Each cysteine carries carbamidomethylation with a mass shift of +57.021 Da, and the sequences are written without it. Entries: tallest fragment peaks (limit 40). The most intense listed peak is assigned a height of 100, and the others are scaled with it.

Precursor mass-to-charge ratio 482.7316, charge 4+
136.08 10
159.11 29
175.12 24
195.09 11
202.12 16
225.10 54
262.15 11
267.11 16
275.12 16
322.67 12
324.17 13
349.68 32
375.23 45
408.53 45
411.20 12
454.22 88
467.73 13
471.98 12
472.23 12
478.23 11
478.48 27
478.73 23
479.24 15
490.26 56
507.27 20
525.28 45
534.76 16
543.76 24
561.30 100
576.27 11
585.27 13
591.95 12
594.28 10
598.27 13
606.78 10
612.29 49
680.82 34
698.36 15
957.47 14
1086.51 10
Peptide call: HSVSR(cit)HHEASTHADISR (probable)
Modified residues: citrullination on R5
Chemical formula: C78H122N30O28
Theoretical neutral mass: 1926.9045 Da
Precursor error: -3.7 ppm
Backbone bonds with an ion: 13 of 16
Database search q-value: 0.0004
From protein: Filaggrin (FLG, P20930)
What each peak is: 175.12 [y1] | 262.15 [y2] | 375.23 [y3] | 490.26 [y4] | 561.30 [y5] | 698.36 [y6] | 349.68 [y6++] | 957.47 [y9] | 479.24 [y9++] | 1086.51 [y10] | 543.76 [y10++] | 612.29 [y11++] | 408.53 [y11+++] | 680.82 [y12++] | 454.22 [y12+++] | 225.10 [b2] | 324.17 [b3] | 411.20 [b4] | 585.27 [b16+++] | 534.76 [y10-H2O++] | 606.78 [b11-H2O++] | 478.23 [precursor-H2O++++] | 478.48 [precursor-NH3++++] | 267.11 [internal HE] | 275.12 [internal HH] | 478.73 [precursor-NH3++++ iso1]

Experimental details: The analysed material came from Homo sapiens. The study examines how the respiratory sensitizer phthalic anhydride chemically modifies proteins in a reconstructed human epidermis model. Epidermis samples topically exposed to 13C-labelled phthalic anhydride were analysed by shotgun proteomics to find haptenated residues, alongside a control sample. Sample details: material: reconstructed human epidermis. Digestion was done with trypsin. Measurements were performed with Q Exactive HF as the instrument.